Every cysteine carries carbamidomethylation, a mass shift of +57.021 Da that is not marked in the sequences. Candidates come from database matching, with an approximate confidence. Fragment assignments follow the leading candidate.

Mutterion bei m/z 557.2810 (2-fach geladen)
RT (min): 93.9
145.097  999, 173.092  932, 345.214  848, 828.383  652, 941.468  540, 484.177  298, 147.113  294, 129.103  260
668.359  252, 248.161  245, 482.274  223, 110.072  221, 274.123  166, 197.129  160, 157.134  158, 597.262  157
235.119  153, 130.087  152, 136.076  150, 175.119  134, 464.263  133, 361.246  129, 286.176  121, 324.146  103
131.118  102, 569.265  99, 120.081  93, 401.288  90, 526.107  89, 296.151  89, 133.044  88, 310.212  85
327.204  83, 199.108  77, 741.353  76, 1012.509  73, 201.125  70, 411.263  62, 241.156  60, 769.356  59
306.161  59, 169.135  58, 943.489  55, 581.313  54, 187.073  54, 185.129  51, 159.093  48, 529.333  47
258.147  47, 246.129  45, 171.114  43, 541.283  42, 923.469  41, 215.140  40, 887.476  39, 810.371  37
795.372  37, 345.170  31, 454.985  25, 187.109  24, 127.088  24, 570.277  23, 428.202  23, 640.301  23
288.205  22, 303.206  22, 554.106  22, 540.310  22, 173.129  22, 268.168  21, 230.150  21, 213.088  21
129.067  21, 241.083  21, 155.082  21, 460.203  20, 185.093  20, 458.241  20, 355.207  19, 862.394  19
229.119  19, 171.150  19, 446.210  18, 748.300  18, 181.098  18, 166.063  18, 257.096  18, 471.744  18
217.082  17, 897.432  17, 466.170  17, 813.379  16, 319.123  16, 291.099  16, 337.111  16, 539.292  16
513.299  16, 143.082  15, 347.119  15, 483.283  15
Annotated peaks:
110.072 immonium H
129.103 y1-18
130.087 y1-17
133.044 immonium C(cam)
145.097 a2
147.113 y1
155.082 b2-18
157.134 int AL-28
159.093 immonium W
171.114 int PT-28
173.092 b2
181.098 int PT-18
185.129 int AL
199.108 int PT
230.150 y2-18
235.119 int HP
246.129 int LC-28
248.161 y2
268.168 b3-18
274.123 int LC
286.176 b3
296.151 int WH-28
319.123 int CW-28
324.146 int WH
327.204 y3-18
345.214 y3
347.119 int CW
428.202 b4-18
446.210 b4
460.203 int LCW
464.263 y4-18
482.274 y4
484.177 int CWH
597.262 int LCWH
668.359 y5
810.371 y6-18
828.383 y6
941.468 y7
1012.509 y8
Possible peptides:
1) TALCWHPTK: 0.99
Mods: only the fixed ones; Elemental formula: C50H76N14O13S; Calculated monoisotopic mass: 1112.5437 Da; Mass error: +3.4 ppm; Share of listed intensity explained: 74%; Backbone bonds with an ion: 8 of 8; Organism: Homo sapiens; Neutral mass: 1112.547 Da

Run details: Taxon: Homo sapiens. Sample details: strain: HEK293T; material: cells; method: Q Exactive, data-dependent MS/MS. Fragmentation technique: HCD.